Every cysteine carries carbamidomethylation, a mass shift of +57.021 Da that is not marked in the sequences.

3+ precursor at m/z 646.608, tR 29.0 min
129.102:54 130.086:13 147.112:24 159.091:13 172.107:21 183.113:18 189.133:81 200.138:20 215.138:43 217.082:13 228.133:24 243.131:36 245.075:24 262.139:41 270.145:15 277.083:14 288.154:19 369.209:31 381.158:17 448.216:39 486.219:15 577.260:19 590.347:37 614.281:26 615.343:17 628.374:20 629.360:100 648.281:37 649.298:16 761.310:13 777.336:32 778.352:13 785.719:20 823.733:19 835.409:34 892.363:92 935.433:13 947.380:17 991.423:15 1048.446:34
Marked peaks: y1+ +K = 147.112; y2+ +D = 262.139; y3+ +W = 448.216; y4+ +E = 577.260; y6+ +EA = 777.336; y7+ +D = 892.363; y8+ +V = 991.423; y9+ +G = 1048.446; b2+ +LE = 243.131; b4+ +QD = 486.219; b5+ +Q = 614.281; b6+ +M(+15.99) = 761.310; b8+ +EG = 947.380; y1-H2O+ = 129.102; y1-NH3+ = 130.086; a2+ = 215.138; DE-CO internal = 217.082; DE internal = 245.075; M(+15.99)E internal = 277.083; imm. W = 159.091
Proposed peptide: LEQDQM(+15.99)EGVDEAEWDK (confident, 99%)
Formula: C80H120N20O34S | Theoretical neutral mass: 1936.7997 Da | Matched intensity: 50% | Backbone bonds with an ion: 12 of 15 | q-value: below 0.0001 | Residues the ladder does not order: L1-E2, Q3-D4, E11-A12

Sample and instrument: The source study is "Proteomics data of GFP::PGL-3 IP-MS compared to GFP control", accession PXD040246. This sample is of Caenorhabditis elegans origin. The sample: material: embryos; treatment: heat stress (26 °C); extract: GFP-Trap immunoprecipitation. enzyme=trypsin. Run on Orbitrap Exploris 480, fragmented with HCD.